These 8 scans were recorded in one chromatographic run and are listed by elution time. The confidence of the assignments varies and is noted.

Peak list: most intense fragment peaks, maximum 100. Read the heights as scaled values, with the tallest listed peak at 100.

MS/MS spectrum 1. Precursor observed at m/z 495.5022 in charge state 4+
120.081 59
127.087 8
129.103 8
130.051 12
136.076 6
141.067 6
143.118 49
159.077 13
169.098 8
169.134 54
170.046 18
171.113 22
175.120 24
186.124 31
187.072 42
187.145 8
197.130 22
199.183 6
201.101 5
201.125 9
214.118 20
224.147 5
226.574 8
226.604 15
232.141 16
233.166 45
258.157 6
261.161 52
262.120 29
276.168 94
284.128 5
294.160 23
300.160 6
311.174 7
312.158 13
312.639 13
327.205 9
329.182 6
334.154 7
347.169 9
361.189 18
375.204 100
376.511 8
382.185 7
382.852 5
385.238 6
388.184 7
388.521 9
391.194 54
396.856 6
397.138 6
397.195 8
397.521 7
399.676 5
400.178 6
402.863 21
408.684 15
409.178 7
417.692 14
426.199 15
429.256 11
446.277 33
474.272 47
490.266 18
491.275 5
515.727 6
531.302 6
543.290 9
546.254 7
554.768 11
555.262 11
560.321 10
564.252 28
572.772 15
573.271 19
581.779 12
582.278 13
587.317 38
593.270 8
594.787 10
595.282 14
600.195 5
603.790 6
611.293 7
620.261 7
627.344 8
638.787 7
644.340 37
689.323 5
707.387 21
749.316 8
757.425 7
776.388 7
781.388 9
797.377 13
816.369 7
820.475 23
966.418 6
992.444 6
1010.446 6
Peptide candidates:
  IFNVLGEPVDNLGPVDTR with an aluminium ion in place of three protons (+23.958 Da); the site is not settled, 90%
Protein's organism: Arabidopsis thaliana
Labelled peaks: {"b3": 375.204, "y2": 276.168, "imm F": 120.081, "int. PV-CO": 169.134, "y3": 391.194, "b2": 261.161, "int. LG-CO": 143.118, "b4": 474.272, "a2": 233.166, "int. GE": 187.072, "y5": 587.317, "y6": 644.340, "a4": 446.277, "int. NV-CO": 186.124, "int. FN": 262.120, "y1": 175.120, "y5++": 294.160, "int. PV": 197.130, "int. LG": 171.113, "int. NV": 214.118, "y4": 490.266, "int. FNV": 361.189, "y11-NH3++": 595.282, "int. PVD": 312.158, "int. GE-CO": 159.077, "y10++": 555.262, "y11-H2O++": 594.787, "int. NVL": 327.205, "int. PVD(al)NLG": 620.261, "y7": 757.425, "y10-H2O++": 546.254, "y11++": 603.790, "y9-H2O": 992.444, "y2-H2O": 258.157, "y9": 1010.446}

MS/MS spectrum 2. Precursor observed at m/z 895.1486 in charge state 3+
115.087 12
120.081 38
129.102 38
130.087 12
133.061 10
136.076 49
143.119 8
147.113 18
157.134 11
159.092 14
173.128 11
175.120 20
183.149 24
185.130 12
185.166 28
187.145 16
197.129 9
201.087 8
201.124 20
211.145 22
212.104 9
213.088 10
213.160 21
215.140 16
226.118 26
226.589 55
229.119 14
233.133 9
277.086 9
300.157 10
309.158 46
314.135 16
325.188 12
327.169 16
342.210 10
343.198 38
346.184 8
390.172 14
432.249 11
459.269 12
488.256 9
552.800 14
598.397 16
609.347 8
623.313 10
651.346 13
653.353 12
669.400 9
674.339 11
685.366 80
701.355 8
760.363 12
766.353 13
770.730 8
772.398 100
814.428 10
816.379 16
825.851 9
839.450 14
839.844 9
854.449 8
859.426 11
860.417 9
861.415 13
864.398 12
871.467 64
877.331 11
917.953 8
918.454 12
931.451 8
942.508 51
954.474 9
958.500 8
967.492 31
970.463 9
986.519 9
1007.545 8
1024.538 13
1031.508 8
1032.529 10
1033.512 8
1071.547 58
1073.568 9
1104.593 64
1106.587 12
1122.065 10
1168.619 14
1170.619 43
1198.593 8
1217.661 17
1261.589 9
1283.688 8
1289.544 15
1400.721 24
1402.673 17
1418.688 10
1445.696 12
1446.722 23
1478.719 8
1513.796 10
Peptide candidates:
  VNKVDLYEN(-nh3)GTIAIVEAVSPELGNR, 35%
  other, 65%
Labelled peaks: {"y7": 772.398, "y6": 685.366, "y8": 871.467, "y10": 1071.547, "y9": 942.508, "imm Y": 136.076, "y11": 1170.619, "int. KVD": 343.198, "b13": 1400.721, "y1": 175.120, "int. SPE": 314.135, "b3-NH3": 325.188, "y4": 459.269, "int. VEA": 300.157, "b14": 1513.796, "y21++": 1122.065, "b6": 669.400, "y12": 1283.688, "y8-NH3": 854.449, "y3": 346.184}

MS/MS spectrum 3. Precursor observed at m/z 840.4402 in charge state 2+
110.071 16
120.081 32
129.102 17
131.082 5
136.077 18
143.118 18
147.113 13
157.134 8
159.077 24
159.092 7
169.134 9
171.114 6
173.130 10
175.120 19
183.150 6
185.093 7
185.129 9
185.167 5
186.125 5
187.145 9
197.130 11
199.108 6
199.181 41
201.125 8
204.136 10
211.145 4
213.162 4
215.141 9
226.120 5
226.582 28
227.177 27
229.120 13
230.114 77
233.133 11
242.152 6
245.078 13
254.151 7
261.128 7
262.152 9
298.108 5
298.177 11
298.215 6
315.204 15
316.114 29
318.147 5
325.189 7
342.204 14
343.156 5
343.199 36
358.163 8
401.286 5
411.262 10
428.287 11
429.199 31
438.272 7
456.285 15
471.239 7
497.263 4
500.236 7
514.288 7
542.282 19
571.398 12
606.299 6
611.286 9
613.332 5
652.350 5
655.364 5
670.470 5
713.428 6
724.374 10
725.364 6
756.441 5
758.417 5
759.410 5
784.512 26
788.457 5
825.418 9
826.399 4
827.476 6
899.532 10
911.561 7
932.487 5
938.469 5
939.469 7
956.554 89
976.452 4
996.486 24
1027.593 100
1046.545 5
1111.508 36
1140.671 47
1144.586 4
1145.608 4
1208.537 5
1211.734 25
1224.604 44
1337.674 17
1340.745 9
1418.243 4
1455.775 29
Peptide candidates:
  TGALLLDGNTLN(-nh3)YFGK, 70%
  other, 30%
Labelled peaks: {"b3": 230.114, "y11": 1224.604, "b4": 343.199, "y10": 1111.508, "imm F": 120.081, "y9": 996.486, "b2": 159.077, "imm Y": 136.077, "y12": 1337.674, "y1-H2O": 129.102, "b5": 456.285, "a4": 315.204, "int. LLD": 342.204, "y1": 147.113, "a5": 428.287, "y2": 204.136, "y6": 724.374, "y5": 611.286, "y7": 825.418, "y8": 939.469, "b4-H2O": 325.189, "b5-H2O": 438.272, "int. GAL": 242.152, "int. ALL": 298.215, "a2": 131.082, "y2-H2O": 186.125}

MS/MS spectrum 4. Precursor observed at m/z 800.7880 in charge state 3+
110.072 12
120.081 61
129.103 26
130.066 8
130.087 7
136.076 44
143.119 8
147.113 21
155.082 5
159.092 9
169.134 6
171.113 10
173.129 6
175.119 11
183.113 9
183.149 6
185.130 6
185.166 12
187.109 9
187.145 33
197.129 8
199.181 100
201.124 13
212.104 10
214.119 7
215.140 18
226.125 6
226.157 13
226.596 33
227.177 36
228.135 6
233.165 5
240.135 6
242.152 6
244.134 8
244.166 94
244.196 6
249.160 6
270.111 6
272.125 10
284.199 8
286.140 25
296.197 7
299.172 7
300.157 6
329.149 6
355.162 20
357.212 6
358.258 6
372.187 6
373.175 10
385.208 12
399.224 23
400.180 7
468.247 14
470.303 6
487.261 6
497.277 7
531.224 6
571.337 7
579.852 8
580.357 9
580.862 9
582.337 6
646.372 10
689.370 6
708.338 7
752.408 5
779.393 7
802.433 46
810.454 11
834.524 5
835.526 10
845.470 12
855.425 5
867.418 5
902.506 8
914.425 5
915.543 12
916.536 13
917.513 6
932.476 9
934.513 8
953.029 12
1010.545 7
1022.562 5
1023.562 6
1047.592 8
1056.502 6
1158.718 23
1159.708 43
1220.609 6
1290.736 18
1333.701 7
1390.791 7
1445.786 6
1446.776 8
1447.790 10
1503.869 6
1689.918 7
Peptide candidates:
  LLGDVTIANGGVMPN(deam)IHNLLLPK, 80%
  other, 20%
Labelled peaks: {"a2": 199.181, "y2": 244.166, "y10": 1159.708, "b2": 227.177, "y1-H2O": 129.103, "int. LGD": 286.140, "b4": 399.224, "y1": 147.113, "y11": 1290.736, "y2-H2O": 226.157, "int. LGDV": 385.208, "imm H": 110.072, "int. GDVT": 373.175, "int. GDV": 272.125, "y10++ iso1": 580.862, "y10++": 580.357, "b3": 284.199, "int. IAN": 299.172, "y1-NH3": 130.087, "int. GGV": 214.119, "y14": 1503.869, "y14++": 752.408, "y7": 834.524, "b20++": 1022.562}

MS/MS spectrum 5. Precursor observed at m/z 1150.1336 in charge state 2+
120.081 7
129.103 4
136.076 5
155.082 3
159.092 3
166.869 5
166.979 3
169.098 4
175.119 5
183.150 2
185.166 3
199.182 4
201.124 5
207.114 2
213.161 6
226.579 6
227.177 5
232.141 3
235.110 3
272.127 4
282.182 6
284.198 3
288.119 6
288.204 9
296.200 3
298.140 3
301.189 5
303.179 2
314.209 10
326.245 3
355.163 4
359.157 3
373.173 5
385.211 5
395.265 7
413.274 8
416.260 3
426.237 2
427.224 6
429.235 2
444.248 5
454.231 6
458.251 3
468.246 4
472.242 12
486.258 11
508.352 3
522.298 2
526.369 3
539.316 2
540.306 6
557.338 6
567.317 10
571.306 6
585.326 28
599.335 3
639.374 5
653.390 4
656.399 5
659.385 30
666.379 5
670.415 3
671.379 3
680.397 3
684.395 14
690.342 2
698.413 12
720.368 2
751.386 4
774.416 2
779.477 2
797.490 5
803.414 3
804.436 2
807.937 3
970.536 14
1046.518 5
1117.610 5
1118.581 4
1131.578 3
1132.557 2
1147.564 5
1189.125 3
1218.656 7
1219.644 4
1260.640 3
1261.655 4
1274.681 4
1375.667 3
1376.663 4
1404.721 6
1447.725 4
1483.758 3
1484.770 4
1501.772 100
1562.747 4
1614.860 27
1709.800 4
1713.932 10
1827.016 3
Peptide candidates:
  VGDSLLVLPGETFPVDGSVLAGR at M+1, 99%
Labelled peaks: {"y15": 1501.772, "y7": 659.385, "b6": 585.326, "y16": 1614.860, "b7": 684.395, "y10": 970.536, "b5": 472.242, "b6-H2O": 567.317, "int. SLL": 314.209, "y17": 1713.932, "y12": 1218.656, "imm F": 120.081, "int. GET": 288.119, "int. LV": 213.161, "b5-H2O": 454.231, "y14": 1404.721, "b7-H2O": 666.379, "y11": 1117.610, "b8": 797.490, "int. LL": 227.177, "a7": 656.399, "y1": 175.119, "a5": 444.248, "int. GDSL": 373.173, "int. SL": 201.124, "int. LL-CO": 199.182, "b3": 272.127, "a2": 129.103, "y15-NH3": 1484.770, "y15++": 751.386, "int. VLA": 284.198, "int. LLV": 326.245, "int. SLL-H2O": 296.200, "y16++": 807.937, "y15-H2O": 1483.758, "int. LV-CO": 185.166, "int. PG": 155.082, "y18": 1827.016, "y2": 232.141, "y4": 416.260, "b4": 359.157, "y3": 303.179, "b8-H2O": 779.477, "y8": 774.416, "int. DSLL": 429.235}

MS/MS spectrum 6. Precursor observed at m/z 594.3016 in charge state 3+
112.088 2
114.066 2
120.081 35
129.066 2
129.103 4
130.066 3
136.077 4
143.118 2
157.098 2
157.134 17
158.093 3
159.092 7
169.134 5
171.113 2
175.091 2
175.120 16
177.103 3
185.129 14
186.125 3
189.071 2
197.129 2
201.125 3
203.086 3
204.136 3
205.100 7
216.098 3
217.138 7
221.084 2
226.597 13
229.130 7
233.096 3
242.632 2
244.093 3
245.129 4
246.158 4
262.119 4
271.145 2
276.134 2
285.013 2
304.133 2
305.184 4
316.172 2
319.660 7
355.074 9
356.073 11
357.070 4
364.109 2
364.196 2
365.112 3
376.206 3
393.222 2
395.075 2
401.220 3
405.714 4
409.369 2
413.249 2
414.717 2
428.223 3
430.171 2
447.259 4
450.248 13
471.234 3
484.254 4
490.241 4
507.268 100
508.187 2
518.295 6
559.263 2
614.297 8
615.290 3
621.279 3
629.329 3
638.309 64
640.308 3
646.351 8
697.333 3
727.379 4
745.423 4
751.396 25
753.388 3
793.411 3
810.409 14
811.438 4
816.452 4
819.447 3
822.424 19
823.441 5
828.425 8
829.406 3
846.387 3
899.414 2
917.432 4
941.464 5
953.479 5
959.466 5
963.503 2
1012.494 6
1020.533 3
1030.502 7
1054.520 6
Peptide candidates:
  LAN(deam)QWLTMALMGGFAR, 55%
  LANQ(deam)WLTMALMGGFAR, 45%
The site of the modification is ambiguous.
Protein's organism: Arabidopsis thaliana
Labelled peaks (top candidate): {"y5": 507.268, "y6": 638.309, "imm F": 120.081, "y7": 751.396, "y8": 822.424, "a2": 157.134, "y1": 175.120, "b7-H2O": 810.409, "b2": 185.129, "y4": 450.248, "b5": 614.297, "b7": 828.425, "imm W": 159.092, "b9": 1030.502, "y2-NH3": 229.130, "y6++": 319.660, "int. TM-CO": 205.100, "y10": 1054.520, "b9-H2O": 1012.494, "y9": 953.479, "b8": 959.466, "b8-H2O": 941.464, "b6": 727.379, "y2": 246.158, "y5-NH3": 490.241, "int. GGF": 262.119, "y1-NH3": 158.093, "int. N(deam)Q": 244.093, "int. TM": 233.096, "int. N(deam)Q-CO": 216.098, "y7++": 376.206, "int. MA": 203.086, "y6-NH3": 621.279, "int. WLT": 401.220, "int. N(deam)QW": 430.171, "int. MAL": 316.172, "int. MA-CO": 175.091, "int. GFA": 276.134, "int. TMA": 304.133, "imm R-NH3": 112.088, "int. MG": 189.071, "y3": 393.222}

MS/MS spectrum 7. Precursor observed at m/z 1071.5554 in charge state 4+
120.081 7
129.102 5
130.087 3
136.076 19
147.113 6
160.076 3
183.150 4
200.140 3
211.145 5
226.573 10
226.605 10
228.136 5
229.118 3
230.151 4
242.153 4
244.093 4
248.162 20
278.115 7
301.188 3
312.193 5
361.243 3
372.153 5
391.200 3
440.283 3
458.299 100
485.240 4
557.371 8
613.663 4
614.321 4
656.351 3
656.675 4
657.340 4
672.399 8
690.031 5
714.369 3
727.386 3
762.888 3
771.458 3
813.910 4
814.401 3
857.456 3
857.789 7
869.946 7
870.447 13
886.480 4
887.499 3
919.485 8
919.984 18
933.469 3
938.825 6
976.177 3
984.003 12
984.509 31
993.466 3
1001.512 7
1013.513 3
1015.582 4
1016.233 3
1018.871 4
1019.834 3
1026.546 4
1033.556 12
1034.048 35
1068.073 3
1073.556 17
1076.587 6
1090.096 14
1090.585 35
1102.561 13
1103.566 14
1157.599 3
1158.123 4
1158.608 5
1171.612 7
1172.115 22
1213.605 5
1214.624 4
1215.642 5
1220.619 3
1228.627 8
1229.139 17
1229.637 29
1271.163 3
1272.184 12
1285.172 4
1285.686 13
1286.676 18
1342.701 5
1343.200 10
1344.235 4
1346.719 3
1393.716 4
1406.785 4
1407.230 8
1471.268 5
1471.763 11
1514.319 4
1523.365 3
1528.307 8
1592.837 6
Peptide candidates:
  RAQEAVVN(-nh3)GRPFSETLVEVLYNINEQLQTDDVDVPLTK, 55%
  RAQ(-nh3)EAVVNGRPFSETLVEVLYNINEQLQTDDVDVPLTK, 5%
  other, 40%
The site of the modification is ambiguous.
Labelled peaks (top candidate): {"y4": 458.299, "b22++ iso2": 1229.637, "y2": 248.162, "imm Y": 136.076, "b17++ iso1": 919.984, "b22++ iso1": 1229.139, "b20++": 1090.096, "y10 iso1": 1103.566, "y10": 1102.561, "b16++ iso1": 870.447, "b18++": 984.003, "b19++": 1033.556, "y13": 1471.763, "y6": 672.399, "b17++": 919.485, "b22++": 1228.627, "y5": 557.371, "y9": 1001.512, "imm F": 120.081, "b21++": 1171.612, "b16++": 869.946, "y1": 147.113, "int. PLT": 312.193, "y1-H2O": 129.102, "y11-NH3": 1213.605, "int. NEQ": 372.153, "y2-H2O": 230.151, "b23++": 1285.172, "b4": 485.240, "y21-H2O++": 1214.624, "y8": 886.480, "y1-NH3": 130.087, "int. LYN": 391.200, "y7": 771.458, "b14++": 762.888, "y3": 361.243, "y4-H2O": 440.283, "y13-H2O++": 727.386}

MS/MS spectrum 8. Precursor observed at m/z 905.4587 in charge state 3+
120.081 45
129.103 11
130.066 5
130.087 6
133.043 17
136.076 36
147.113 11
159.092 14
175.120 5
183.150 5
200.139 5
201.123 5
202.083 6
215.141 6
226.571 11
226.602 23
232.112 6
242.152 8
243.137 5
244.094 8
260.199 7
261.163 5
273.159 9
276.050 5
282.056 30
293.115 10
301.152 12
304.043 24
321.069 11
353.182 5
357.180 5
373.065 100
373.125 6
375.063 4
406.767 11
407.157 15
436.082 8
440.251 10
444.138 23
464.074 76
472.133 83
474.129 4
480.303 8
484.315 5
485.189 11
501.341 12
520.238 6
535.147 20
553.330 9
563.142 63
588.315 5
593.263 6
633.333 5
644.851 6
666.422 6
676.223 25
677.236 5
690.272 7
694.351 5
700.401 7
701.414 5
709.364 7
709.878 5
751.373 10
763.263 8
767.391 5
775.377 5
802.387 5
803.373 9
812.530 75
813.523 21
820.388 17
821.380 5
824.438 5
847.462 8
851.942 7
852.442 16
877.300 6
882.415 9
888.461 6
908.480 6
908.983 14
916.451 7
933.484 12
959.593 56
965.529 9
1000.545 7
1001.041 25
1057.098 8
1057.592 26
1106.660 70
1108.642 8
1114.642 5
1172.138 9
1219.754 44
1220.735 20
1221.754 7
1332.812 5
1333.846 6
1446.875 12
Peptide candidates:
  C(pyrocam)C(cam)C(cam)VISGGVYENLLFFPTIQLIK, 90%
Mass error: +8.3 ppm
Labelled peaks: {"b3": 464.074, "y7": 812.530, "y9": 1106.660, "b4": 563.142, "y8": 959.593, "imm F": 120.081, "y10": 1219.754, "imm Y": 136.076, "b5": 676.223, "b2": 304.043, "a4": 535.147, "imm C(cam)": 133.043, "int. YEN": 407.157, "int. SGGV": 301.152, "y12": 1446.875, "y4": 501.341, "y1": 147.113, "y7++": 406.767, "y1-H2O": 129.103, "int. C(cam)C(cam)": 321.069, "int. PTIQ": 440.251, "int. YE": 293.115, "int. IQ": 242.152, "b6": 763.263, "int. EN": 244.094, "y8++": 480.303, "a3": 436.082, "y2": 260.199, "int. SGG": 202.083, "b8": 877.300, "y1-NH3": 130.087, "int. TI": 215.141, "int. PTIQLI": 666.422, "int. YENL": 520.238, "a2": 276.050, "y4-NH3": 484.315, "int. ENL": 357.180, "int. IS": 201.123, "y11": 1332.812}

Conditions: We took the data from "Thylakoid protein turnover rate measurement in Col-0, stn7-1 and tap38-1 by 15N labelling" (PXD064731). The sample comes from Arabidopsis thaliana. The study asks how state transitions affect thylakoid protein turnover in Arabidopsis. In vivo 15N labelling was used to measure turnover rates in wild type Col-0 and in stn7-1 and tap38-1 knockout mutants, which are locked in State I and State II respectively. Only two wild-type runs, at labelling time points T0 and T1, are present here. Thylakoid proteins reduced (TCEP), alkylated (iodoacetamide), trypsin in-solution digest, C18 desalting; nano-LC (Ultimate 3000, PepMap C18) on Orbitrap Exploris 240 with a long acetonitrile gradient; 15N metabolic labelling for turnover. Experimental condition: strain: Col-0; genotype: wild type; treatment: 15N metabolic labelling. Digested with trypsin. MS2 spectra: HCD, acquired on Orbitrap Exploris 240.